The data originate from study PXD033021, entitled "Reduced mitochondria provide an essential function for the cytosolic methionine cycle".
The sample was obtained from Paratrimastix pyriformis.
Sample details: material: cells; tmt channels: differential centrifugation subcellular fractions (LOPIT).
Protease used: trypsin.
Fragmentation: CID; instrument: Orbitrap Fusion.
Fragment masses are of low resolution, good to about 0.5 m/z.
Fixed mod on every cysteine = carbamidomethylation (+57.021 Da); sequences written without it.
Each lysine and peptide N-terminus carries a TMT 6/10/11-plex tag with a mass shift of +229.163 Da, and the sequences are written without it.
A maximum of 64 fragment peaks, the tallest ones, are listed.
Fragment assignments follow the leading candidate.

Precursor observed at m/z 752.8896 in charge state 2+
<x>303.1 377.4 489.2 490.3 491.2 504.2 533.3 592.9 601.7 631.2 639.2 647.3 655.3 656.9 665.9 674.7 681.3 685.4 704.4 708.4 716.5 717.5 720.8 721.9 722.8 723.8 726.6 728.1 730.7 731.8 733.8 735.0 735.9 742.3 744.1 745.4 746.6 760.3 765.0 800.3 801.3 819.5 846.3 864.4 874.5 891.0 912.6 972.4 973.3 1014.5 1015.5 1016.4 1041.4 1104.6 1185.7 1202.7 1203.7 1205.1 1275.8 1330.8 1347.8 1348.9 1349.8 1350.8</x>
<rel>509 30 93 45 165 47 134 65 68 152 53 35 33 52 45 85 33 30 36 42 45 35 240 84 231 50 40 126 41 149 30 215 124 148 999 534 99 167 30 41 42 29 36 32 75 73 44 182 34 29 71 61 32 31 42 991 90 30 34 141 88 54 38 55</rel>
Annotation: 303.1: y3, 631.2: y6, 760.3: y7, 972.4: y9, 533.3: b2, 745.4: b4, 874.5: b5, 1202.7: b8, 742.3: y7-18, 744.1: precursor-18^2+, 1203.7: b8 isotope
Proposed peptides:
1. FRPDEVNDGAR [99%]
Formula: C61[13C]4H102N19[15N]O21
Calculated mass: 1503.7633 Da
Error: +0.9 ppm
Bond coverage: 4 of 10
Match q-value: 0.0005
Residues whose order the peaks leave open: F1-R2, P3-D4, V6-D8, G9-R11